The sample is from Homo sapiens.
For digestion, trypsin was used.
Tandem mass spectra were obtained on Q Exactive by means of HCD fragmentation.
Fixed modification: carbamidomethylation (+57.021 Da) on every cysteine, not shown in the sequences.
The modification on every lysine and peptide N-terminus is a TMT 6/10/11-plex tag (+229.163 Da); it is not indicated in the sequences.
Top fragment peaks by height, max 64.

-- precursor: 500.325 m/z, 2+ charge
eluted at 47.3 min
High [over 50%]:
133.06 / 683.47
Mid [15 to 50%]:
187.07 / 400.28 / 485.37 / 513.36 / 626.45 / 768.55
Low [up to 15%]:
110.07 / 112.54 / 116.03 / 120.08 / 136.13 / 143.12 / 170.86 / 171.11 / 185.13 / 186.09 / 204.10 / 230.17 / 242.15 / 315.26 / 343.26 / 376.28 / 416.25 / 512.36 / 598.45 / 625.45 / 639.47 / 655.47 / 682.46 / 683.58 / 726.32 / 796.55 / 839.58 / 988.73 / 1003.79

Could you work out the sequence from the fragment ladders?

In neutral form, the 2+ precursor at m/z 500.325 has a mass of 998.635 Da.

The b ladder begins at 1.007 (a proton) and is read from the N-terminus:
b1 343.26: +342.25 = L/I with the terminal +229.16
b2 400.28: +57.02 = G
b3 513.36: +113.08 = L/I
b4 626.45: +113.09 = L/I
b5 683.47: +57.02 = G
b6 796.55: +113.08 = L/I
From the final b ion to the full peptide (MH+, water subtracted): 185.08 = a gap that could be A + N, or G + Q

So far the sequence reads LGLLGL(185.08 Da), with masses in place of the unread parts. L is written for L/I.

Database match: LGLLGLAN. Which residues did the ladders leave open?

185.08 = AN (calculated 185.080)
Its calculated mass is 998.633 Da, and the precursor gives 998.635.

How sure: 99%
Peak labels: 116.03 = y1-NH3 | 133.06 = y1 | 143.12 = int GL-CO | 171.11 = int GL | 185.13 = int LA | 186.09 = y2-H2O | 187.07 = y2-NH3 | 204.10 = y2 | 230.17 = whole tag | 242.15 = int GLA | 315.26 = a1 | 343.26 = b1 | 400.28 = b2 | 485.37 = a3 | 513.36 = b3 | 598.45 = a4 | 626.45 = b4 | 655.47 = a5 | 683.47 = b5 | 768.55 = a6 | 796.55 = b6